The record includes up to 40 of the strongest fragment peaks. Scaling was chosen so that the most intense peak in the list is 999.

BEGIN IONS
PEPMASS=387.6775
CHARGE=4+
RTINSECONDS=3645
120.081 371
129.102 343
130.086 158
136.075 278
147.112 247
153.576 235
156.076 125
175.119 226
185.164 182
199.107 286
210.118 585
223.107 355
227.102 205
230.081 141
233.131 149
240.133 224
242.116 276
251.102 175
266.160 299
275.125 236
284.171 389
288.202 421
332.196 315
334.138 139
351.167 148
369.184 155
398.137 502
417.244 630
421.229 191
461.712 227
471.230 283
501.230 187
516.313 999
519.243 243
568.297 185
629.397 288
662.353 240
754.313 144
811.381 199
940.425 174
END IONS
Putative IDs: {"SYM(+15.99)IPENEFHHK": "99%"}
Elemental formula: C69H98N18O21S | Error: -4.2 ppm | Intensity explained: 41% | Bonds covered: 9 of 11 | Source protein: THO complex subunit 2 (THOC2, Q8NI27) | Measured neutral mass: 1546.681 Da
Fragment ions: 147.112: y1, 284.171: y2, 421.229: y3, 568.297: y4, 811.381: y6, 940.425: y7, 519.243: y8^2+, 251.102: b2, 398.137: b3, 129.102: y1-H2O, 130.086: y1-NH3, 266.160: y2-H2O, 461.712: y7-H2O^2+, 334.138: b3-CH4SO, 223.107: a2, 754.313: internal-PENEFH, 120.081: imm(F), 136.075: imm(Y)

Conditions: Derived from Homo sapiens. Recorded for this sample: run type: fraction series; strain: HEK293; material: cells; dose: 250 µg peptide; fraction: 05. Proteins were digested with trypsin. Fragmentation mode: HCD.